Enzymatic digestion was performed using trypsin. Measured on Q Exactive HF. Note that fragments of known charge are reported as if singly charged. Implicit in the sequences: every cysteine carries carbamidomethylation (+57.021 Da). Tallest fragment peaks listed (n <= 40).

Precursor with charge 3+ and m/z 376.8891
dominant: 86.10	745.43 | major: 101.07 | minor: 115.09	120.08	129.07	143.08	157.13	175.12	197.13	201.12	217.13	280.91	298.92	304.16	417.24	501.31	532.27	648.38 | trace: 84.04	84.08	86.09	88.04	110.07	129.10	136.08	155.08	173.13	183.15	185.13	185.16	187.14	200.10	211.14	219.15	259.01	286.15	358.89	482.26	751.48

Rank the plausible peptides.
GAAALPFTRPK (secure)

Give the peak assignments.
501.31 → y4
648.38 → y5
745.43 → y6
129.07 → b2
200.10 → b3
129.10 → y1-18
101.07 → a2
115.09 → internal-AA-28
143.08 → internal-AA
157.13 → internal-AL-28
183.15 → internal-LP-28
185.13 → internal-AL
211.14 → internal-LP
84.08 → imm. K-17
86.10 → imm. L/I
120.08 → imm. F

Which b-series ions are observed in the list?
b2 and b3.

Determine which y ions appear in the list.
y4, y5 and y6.

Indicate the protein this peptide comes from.
MIF4G domain-containing protein (VDGE_06653, A0A444RVR0), residues 436 to 446; number of other genes with the same peptide: 1.